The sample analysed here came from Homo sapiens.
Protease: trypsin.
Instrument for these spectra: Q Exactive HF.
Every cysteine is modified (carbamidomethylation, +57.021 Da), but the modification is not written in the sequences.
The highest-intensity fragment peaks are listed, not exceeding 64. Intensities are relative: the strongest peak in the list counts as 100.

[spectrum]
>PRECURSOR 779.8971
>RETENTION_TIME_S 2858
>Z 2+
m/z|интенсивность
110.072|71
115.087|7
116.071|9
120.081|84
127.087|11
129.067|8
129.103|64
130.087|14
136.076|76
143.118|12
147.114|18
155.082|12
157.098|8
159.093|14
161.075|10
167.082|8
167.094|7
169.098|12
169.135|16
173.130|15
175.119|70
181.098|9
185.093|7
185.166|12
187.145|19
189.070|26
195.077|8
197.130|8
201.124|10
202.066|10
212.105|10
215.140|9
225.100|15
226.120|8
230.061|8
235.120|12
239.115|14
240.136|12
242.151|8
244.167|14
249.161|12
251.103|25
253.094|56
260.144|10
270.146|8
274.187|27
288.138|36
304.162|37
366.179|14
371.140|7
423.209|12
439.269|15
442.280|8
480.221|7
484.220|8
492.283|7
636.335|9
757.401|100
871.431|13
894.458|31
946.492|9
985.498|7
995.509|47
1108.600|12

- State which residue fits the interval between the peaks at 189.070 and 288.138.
  With a residue mass of 99.068, valine (V) matches the gap of 99.068.

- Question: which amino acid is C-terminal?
  R, arginine.

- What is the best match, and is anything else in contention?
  {"MGVYITHPAWEVR": "secure, 99%"}

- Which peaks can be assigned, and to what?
  175.119 -> y1+ | 274.187 -> y2+ | 757.401 -> y6+ | 894.458 -> y7+ | 995.509 -> y8+ | 1108.600 -> y9+ | 636.335 -> y10++ | 189.070 -> b2+ | 288.138 -> b3+ | 161.075 -> a2+ | 260.144 -> a3+ | 129.103 -> internal GV-CO | 157.098 -> internal GV | 169.098 -> internal PA | 187.145 -> internal IT-CO | 197.130 -> internal IT-H2O | 215.140 -> internal IT | 235.120 -> internal HP | 239.115 -> internal TH | 484.220 -> internal PAWE | 110.072 -> Imm-H | 136.076 -> Imm-Y | 159.093 -> Imm-W

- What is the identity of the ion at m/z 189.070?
  The peak at m/z 189.070 is assigned to b2+, which represents the first 2 residues (MG), charge 1+.